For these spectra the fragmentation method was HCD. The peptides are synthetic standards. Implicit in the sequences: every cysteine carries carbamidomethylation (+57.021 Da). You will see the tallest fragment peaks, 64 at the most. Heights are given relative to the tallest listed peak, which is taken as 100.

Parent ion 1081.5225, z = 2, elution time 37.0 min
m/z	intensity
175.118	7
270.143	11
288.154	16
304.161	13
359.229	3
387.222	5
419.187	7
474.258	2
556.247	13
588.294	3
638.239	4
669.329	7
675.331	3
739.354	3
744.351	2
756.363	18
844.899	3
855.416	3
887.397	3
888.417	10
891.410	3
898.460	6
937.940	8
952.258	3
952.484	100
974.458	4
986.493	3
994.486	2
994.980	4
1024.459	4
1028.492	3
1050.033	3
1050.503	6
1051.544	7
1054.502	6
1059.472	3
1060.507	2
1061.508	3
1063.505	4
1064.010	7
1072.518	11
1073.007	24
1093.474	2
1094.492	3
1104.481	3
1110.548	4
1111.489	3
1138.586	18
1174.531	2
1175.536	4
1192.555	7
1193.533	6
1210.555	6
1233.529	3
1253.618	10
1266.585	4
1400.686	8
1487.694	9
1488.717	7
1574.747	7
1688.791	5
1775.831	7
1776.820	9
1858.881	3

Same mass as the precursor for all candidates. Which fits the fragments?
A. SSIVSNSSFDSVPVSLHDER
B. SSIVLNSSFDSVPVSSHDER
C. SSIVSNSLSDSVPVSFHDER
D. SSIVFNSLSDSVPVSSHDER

The answer is A. Compare the matched b and y ions: 30 for A, 12 for B, 19 for C and 12 for D.

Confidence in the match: secure
Interpreted peaks:
  175.12 y1
  304.16 y2
  419.19 y3
  556.25 y4
  669.33 y5
  756.36 y6
  855.42 y7
  952.48 y8
  1051.54 y9
  1138.59 y10
  1253.62 y11
  1400.69 y12
  1487.69 y13
  744.35 y13++
  1574.75 y14
  1688.79 y15
  844.90 y15++
  1775.83 y16
  888.42 y16++
  937.94 y17++
  994.49 y18++
  288.15 b3
  387.22 b4
  474.26 b5
  588.29 b6
  675.33 b7
  1024.46 b10
  1111.49 b11
  1210.56 b12
  1858.88 b18
  270.14 b3-H2O
  891.41 b9-H2O
  1093.47 b11-H2O
  1192.56 b12-H2O
  1193.53 b12-NH3
  359.23 a4
  1072.52 p-H2O++
  1073.01 p-NH3++
  994.98 y18++ M+1
  1776.82 y16 M+1